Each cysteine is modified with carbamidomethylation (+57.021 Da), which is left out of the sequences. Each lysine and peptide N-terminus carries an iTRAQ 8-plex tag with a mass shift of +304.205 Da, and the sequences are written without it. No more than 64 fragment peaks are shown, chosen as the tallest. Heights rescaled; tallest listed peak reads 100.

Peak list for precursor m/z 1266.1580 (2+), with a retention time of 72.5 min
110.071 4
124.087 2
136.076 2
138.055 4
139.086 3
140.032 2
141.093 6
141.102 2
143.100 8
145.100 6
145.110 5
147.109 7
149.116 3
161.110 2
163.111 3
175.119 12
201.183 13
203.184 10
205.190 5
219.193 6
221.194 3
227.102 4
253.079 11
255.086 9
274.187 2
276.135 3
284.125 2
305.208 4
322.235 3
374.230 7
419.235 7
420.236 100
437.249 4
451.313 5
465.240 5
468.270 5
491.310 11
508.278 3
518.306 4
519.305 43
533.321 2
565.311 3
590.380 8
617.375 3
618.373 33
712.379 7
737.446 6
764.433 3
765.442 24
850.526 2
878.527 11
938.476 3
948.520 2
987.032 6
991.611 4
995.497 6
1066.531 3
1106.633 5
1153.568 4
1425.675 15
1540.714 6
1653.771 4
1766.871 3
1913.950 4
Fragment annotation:
175.119,y1
274.187,y2
437.249,y3
565.311,y4
712.379,y5
938.476,y7
995.497,y8
1066.531,y9
1153.568,y10
1425.675,y13
1540.714,y14
1653.771,y15
1766.871,y16
1913.950,y17
420.236,b1
519.305,b2
618.373,b3
765.442,b4
878.527,b5
991.611,b6
1106.633,b7
491.310,a2
590.380,a3
737.446,a4
227.102,PE internal
276.135,FQ internal
284.125,GPE internal
136.076,immonium Y
What it could be: {"DVVFLIDGSQSAGPEFQYVR": "99%"}
Modified residues: only the fixed ones
Molecular formula: C108[13C]7H175N28[15N]O35
Matched intensity: 65%
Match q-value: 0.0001
Protein: Collagen alpha-3(VI) chain (COL6A3, P12111)
Taxon: Homo sapiens
Precursor neutral mass: 2530.301 Da
Order taken from the database: G8-Q10, P14-E15

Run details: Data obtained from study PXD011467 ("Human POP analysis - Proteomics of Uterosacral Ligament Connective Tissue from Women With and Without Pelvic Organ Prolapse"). Organism(s): Homo sapiens. Conditions of this sample: material: uterosacral ligament connective tissue. Cleaved with trypsin. Which instrument? Q Exactive.